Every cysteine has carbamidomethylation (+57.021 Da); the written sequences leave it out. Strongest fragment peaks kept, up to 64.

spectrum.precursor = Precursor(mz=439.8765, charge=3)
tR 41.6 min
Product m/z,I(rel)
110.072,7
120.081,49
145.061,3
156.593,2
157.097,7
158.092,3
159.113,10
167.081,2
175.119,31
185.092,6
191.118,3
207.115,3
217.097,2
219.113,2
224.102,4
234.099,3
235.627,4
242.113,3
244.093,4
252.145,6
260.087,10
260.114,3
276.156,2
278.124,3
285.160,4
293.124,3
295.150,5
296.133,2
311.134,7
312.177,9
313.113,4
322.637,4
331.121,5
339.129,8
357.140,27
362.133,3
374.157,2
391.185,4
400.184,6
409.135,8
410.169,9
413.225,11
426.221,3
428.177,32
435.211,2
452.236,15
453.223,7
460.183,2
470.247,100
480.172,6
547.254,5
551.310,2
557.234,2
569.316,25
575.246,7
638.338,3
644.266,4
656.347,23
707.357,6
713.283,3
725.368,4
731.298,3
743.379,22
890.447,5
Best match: PSGDAFSSVGTHR
Posterior probability: 0.99
Molecular formula: C55H84N18O20
Calculated monoisotopic mass: 1316.6109 Da
Error: -2.5 ppm
Source protein: Ceramide transfer protein (CERT1, Q9Y5P4)
Position in protein: 354-366
Precursor neutral mass: 1316.608 Da
Peaks accounted for: 175.119 is y1; 312.177 is y2; 156.593 is y2^2; 413.225 is y3; 207.115 is y3^2; 470.247 is y4; 235.627 is y4^2; 569.316 is y5; 285.160 is y5^2; 656.347 is y6; 743.379 is y7; 890.447 is y8; 185.092 is b2; 242.113 is b3; 357.140 is b4; 428.177 is b5; 575.246 is b6; 158.092 is y1-17; 295.150 is y2-17; 452.236 is y4-18; 453.223 is y4-17; 551.310 is y5-18; 276.156 is y5-18^2; 638.338 is y6-18; 725.368 is y7-18; 167.081 is b2-18; 224.102 is b3-18; 339.129 is b4-18; 410.169 is b5-18; 557.234 is b6-18; 644.266 is b7-18; 731.298 is b8-18; 157.097 is a2; 400.184 is a5; 547.254 is a6; 145.061 is internal SG; 191.118 is internal AF-28; 219.113 is internal AF; 244.093 is internal GDA; 260.087 is internal SGD; 278.124 is internal GTH-18; 296.133 is internal GTH; 110.072 is imm(H); 120.081 is imm(F)

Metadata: The sample is from Homo sapiens. Precursor fragmentation: HCD.